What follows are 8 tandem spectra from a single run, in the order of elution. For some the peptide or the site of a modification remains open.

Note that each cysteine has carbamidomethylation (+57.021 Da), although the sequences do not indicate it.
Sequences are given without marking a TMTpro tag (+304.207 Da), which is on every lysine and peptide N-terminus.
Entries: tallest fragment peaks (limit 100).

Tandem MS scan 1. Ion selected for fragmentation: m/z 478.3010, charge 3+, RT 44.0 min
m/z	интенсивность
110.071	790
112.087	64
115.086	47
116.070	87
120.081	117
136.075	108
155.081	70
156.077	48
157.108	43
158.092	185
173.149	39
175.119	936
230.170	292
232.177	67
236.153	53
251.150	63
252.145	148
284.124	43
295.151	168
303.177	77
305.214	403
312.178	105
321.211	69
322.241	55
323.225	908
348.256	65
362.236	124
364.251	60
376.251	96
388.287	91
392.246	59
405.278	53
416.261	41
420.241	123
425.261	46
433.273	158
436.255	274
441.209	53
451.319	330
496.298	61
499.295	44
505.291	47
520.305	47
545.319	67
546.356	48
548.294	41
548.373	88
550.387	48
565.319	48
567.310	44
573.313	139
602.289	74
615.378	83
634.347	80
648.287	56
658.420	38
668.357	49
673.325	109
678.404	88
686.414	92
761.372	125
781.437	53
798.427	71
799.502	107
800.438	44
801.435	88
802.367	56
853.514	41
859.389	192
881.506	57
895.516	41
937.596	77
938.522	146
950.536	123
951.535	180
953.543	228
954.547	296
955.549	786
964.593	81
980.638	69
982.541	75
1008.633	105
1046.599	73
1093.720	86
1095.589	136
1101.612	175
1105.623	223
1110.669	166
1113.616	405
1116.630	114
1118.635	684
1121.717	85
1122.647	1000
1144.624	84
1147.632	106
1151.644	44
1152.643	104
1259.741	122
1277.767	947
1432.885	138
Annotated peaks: no ion series assigned
Leading candidate: none found

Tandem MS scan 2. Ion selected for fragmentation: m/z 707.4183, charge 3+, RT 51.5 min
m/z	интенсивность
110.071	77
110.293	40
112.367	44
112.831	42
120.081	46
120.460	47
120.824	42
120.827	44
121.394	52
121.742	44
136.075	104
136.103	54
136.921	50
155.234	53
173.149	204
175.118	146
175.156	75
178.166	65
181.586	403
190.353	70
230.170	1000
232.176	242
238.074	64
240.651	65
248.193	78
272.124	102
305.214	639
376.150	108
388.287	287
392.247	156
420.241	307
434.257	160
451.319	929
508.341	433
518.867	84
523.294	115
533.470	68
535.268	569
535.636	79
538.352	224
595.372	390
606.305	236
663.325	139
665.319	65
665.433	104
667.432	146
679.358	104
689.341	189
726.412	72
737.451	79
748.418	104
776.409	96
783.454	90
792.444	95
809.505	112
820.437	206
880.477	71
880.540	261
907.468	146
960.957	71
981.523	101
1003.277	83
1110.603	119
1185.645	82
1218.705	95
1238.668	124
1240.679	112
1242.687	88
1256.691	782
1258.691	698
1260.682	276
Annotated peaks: no ion series assigned
Leading candidate: no confident match
Several fragments fit a peptide of similar m/z: DDATLSGK (2+, m/z 707.91): 451.32 y1, 508.34 y2, 535.27 b2, 595.37 y3, 606.31 b3, 809.51 y5, 820.44 b5, 880.54 y6, 907.47 b6

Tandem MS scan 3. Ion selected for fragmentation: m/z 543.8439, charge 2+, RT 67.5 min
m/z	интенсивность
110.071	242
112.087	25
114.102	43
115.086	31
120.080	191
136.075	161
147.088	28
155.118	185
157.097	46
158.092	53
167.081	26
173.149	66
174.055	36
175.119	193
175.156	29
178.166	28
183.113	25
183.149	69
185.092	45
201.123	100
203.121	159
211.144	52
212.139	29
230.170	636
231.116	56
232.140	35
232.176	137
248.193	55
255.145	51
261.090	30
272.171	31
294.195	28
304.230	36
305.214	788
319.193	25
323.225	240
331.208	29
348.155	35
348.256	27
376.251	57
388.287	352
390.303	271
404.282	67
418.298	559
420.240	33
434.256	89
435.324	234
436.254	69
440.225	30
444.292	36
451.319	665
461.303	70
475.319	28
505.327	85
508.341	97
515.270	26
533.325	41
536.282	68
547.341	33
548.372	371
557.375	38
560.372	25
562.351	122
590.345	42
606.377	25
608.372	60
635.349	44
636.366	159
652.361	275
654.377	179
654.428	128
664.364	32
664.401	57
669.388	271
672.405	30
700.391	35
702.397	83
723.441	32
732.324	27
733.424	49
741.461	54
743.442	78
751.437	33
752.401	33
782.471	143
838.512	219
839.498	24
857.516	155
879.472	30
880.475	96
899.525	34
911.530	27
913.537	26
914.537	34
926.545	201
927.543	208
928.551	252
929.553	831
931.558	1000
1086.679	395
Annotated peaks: no ion series assigned
Leading candidate: no reliable match

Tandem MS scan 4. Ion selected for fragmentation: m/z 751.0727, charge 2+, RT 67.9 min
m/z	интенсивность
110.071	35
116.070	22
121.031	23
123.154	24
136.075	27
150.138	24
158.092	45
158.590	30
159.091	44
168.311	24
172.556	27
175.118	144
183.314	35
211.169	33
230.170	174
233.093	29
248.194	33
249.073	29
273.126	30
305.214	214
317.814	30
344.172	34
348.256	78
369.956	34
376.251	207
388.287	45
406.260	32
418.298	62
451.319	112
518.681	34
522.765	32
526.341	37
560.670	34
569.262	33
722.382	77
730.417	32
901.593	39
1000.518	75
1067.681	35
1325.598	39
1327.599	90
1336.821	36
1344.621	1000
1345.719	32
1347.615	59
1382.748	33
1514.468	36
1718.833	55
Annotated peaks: no ion series assigned
Leading candidate: not identified

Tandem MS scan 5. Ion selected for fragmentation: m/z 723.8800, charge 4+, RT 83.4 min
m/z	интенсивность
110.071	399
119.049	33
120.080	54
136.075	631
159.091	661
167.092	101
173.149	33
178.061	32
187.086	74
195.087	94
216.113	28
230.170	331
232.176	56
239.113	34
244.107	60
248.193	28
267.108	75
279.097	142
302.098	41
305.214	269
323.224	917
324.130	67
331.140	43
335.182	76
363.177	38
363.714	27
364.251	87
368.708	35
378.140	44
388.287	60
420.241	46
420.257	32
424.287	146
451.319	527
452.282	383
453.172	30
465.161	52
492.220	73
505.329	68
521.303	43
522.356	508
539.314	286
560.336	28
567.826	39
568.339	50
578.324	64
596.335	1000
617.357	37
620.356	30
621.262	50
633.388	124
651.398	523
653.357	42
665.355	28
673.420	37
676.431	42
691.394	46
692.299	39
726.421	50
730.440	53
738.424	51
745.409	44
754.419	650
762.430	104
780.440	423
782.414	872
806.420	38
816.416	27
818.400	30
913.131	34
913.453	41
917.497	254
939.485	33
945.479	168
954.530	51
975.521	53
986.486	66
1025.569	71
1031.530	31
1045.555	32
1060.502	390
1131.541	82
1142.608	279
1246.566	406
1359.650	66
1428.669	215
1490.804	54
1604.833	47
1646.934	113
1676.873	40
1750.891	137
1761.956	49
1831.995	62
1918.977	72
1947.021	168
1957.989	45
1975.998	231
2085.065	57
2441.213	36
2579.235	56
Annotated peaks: no ion series assigned
Leading candidate: not identified

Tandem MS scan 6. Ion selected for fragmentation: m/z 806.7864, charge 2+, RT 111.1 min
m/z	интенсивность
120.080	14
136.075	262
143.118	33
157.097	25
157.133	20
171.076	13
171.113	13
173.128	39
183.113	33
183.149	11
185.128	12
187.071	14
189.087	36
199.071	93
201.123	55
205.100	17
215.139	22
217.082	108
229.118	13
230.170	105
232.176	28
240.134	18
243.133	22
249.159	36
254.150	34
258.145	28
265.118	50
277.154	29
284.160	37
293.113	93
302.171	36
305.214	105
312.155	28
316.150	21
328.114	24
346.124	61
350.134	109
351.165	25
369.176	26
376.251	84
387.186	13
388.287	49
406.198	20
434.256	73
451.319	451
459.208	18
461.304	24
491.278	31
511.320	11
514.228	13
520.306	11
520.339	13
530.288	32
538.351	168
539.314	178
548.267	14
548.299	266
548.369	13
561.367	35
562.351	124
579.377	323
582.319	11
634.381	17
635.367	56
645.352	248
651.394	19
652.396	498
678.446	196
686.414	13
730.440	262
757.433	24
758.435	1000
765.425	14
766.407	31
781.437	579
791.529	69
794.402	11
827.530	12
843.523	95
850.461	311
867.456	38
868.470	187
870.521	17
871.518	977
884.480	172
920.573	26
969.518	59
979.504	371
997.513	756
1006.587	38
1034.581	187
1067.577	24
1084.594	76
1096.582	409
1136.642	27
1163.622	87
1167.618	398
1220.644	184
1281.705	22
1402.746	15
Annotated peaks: no ion series assigned
Leading candidate: no peptide assigned

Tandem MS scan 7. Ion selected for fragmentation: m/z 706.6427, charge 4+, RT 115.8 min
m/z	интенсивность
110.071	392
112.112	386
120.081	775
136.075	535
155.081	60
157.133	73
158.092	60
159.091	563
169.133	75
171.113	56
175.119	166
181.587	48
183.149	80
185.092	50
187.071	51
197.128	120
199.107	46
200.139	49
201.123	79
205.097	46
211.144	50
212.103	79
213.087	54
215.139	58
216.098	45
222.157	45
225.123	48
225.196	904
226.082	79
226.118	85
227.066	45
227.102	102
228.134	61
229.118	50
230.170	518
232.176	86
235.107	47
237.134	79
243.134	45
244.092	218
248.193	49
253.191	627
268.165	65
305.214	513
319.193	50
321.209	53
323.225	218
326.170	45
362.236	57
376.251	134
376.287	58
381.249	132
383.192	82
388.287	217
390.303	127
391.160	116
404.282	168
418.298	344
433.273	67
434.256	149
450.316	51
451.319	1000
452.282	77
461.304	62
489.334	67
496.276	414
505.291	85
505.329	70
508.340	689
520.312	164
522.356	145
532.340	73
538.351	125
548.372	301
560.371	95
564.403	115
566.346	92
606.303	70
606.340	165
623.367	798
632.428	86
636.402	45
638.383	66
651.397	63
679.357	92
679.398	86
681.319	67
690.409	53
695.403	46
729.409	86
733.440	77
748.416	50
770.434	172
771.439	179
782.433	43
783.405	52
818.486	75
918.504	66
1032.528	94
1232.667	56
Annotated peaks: no ion series assigned
Leading candidate: no confident match

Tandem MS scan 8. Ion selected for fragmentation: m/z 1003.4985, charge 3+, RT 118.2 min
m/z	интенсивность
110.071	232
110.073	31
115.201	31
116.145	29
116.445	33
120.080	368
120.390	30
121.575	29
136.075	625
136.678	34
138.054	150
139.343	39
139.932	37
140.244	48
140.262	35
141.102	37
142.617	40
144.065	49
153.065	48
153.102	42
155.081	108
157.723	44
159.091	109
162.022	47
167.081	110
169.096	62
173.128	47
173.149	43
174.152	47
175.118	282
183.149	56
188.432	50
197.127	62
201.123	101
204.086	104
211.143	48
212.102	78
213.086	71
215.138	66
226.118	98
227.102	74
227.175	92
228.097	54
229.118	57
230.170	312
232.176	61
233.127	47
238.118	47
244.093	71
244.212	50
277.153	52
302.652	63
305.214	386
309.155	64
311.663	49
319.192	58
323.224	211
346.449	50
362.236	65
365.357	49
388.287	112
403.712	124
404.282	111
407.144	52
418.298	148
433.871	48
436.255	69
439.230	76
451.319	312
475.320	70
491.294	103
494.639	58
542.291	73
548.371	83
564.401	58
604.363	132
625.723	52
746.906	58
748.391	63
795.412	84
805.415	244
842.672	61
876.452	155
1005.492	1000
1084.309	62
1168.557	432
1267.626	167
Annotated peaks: no ion series assigned
Leading candidate: unassigned

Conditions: The sample under study is from Mus musculus. Cell lysis in SDS/TEAB, S-trap trypsin digestion, TMTpro labelling, basic pH fractionation into 12 concatenated fractions; part analysed as total proteome, rest Fe-NTA phosphopeptide enriched; nanoLC C18 120 min gradient, Orbitrap Eclipse DDA. Experimental condition: material: chondrocytes; extract: total protein (unenriched); fraction: 09. Enzyme: trypsin.